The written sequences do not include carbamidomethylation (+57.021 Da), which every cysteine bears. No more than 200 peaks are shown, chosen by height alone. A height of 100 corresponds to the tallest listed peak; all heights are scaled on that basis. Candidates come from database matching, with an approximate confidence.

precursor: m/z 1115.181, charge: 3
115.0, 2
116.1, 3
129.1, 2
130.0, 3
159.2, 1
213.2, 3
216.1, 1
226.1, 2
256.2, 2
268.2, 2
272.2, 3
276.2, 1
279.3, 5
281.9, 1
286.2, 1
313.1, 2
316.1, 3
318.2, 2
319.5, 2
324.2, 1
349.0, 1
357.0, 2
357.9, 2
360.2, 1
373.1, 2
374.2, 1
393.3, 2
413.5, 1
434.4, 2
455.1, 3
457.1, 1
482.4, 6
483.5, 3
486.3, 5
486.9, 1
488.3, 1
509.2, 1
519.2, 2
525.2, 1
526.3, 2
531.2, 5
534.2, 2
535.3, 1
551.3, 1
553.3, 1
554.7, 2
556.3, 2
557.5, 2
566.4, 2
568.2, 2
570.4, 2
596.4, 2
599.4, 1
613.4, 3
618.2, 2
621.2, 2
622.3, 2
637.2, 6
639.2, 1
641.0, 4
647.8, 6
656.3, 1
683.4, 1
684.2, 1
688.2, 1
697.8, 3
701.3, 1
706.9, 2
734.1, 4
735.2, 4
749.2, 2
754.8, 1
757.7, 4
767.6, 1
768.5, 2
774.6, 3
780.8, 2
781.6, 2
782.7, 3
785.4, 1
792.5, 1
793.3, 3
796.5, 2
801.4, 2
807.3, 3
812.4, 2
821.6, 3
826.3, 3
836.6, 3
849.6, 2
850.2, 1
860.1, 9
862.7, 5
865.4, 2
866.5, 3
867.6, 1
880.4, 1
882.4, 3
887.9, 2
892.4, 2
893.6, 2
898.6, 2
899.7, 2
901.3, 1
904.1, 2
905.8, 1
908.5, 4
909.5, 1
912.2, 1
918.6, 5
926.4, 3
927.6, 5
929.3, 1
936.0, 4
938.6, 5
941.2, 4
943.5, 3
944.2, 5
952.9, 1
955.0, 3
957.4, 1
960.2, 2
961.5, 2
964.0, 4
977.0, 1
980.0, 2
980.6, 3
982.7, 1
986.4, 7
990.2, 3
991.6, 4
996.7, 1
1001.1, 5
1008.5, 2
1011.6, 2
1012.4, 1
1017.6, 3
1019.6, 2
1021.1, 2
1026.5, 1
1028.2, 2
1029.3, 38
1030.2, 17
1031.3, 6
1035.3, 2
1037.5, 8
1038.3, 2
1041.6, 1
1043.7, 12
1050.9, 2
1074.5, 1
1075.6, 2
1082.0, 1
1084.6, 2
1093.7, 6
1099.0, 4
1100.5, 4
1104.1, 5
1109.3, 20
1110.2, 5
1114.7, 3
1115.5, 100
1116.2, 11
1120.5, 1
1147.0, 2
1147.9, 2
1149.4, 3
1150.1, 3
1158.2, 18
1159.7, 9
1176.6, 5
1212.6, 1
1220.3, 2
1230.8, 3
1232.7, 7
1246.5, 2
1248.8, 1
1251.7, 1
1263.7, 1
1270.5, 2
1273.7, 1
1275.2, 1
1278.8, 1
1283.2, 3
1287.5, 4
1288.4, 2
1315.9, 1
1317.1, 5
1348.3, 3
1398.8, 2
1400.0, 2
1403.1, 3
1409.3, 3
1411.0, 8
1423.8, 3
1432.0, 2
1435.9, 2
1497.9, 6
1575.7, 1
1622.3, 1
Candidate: TDGNHGAQVDYEPNSFGGPKQDPSFSEPPLR (prob. 90%)
Mods: none
Molecular formula: C145H211N41O51
Bond coverage: 10 of 30
Precursor neutral mass: 3342.521 Da
Residues whose order the peaks leave open: T1-N4, G6-V9, D10-Y11, N14-S15, F16-G18, P19-Q21, D22-E27, P28-R31
Ion assignments: 482.4 y4 | 1497.9 y13 | 980.6 y18 2+ | 1093.7 y20 2+ | 1232.7 y22 2+ | 986.4 y27 3+ | 525.2 b5 | 1287.5 b12 | 793.3 b15 2+ | 1100.5 b21 2+ | 734.1 b21 3+ | 1029.3 y9 or y19 2+ | 1158.2 b22 2+ or b11 | 1109.3 precursor-H2O 3+ | 1288.4 b12 isotope

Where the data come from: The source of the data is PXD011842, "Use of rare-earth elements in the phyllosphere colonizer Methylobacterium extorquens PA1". Taxonomy: Methylorubrum extorquens PA1. Sample conditions: strain: PA1; material: bacterial cells. The proteins were cleaved with trypsin. Mass spectrometer Orbitrap Fusion, fragmentation HCD. Low-resolution MS/MS; allow 0.5 m/z on fragment masses.